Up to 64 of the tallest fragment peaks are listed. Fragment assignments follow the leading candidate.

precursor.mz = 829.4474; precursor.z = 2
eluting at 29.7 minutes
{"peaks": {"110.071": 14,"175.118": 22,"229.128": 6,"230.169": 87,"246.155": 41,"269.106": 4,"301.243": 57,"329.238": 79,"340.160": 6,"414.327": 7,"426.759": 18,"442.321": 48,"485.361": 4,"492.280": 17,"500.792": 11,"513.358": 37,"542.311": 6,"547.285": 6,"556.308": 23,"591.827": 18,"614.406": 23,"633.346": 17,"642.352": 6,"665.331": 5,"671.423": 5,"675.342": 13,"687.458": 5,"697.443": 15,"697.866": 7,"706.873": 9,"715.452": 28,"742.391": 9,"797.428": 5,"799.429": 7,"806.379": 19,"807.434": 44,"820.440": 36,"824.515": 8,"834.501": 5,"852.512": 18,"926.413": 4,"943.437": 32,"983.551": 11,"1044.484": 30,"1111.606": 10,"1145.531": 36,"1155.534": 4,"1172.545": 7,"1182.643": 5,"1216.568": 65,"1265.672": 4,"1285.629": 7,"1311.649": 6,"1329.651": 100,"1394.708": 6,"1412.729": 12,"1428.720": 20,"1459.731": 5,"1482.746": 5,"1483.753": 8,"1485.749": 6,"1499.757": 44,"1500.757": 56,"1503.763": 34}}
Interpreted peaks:
| m/z | ion |
|---|---|
| 175.118 | y(1) |
| 246.155 | y(2) |
| 547.285 | y(5) |
| 675.342 | y(6) |
| 806.379 | y(7) |
| 943.437 | y(8) |
| 1044.484 | y(9) |
| 1145.531 | y(10) |
| 1216.568 | y(11) |
| 1329.651 | y(12) |
| 665.331 | y(12)++ |
| 329.238 | b(1) |
| 442.321 | b(2) |
| 513.358 | b(3) |
| 614.406 | b(4) |
| 715.452 | b(5) |
| 852.512 | b(6) |
| 426.759 | b(6)++ |
| 983.551 | b(7) |
| 492.280 | b(7)++ |
| 1111.606 | b(8) |
| 556.308 | b(8)++ |
| 1182.643 | b(9) |
| 591.827 | b(9)++ |
| 642.352 | b(10)++ |
| 1412.729 | b(11) |
| 706.873 | b(11)++ |
| 742.391 | b(12)++ |
| 229.128 | y(2)-NH3 |
| 926.413 | y(8)-NH3 |
| 1311.649 | y(12)-H2O |
| 697.443 | b(5)-H2O |
| 834.501 | b(6)-H2O |
| 1265.672 | b(10)-H2O |
| 633.346 | b(10)-H2O++ |
| 697.866 | b(11)-H2O++ |
| 301.243 | a(1) |
| 414.327 | a(2) |
| 485.361 | a(3) |
| 687.458 | a(5) |
| 824.515 | a(6) |
| 820.440 | precursor-H2O++ |
| 269.106 | internal HM |
| 340.160 | internal TTH |
| 110.071 | imm(H) |
| 230.169 | intact tag |
Possible peptides:
1) [+229.1629]-VLATTHMQATEAR	99%
Precursor error: -1.1 ppm
Bonds covered: 12 of 12
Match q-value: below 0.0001
Protein match: Aminopeptidase N (ANPEP, P79171)
Residues: 205-217
Organism: Felis catus
Observed mass: 1656.880 Da
Order not shown by the fragments: none

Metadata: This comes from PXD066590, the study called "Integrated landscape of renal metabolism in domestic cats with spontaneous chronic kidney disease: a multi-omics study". The specimen is from Felis catus. The sample: material: kidney cortex. Protease used: trypsin. Note that the instrument was Orbitrap Fusion Lumos.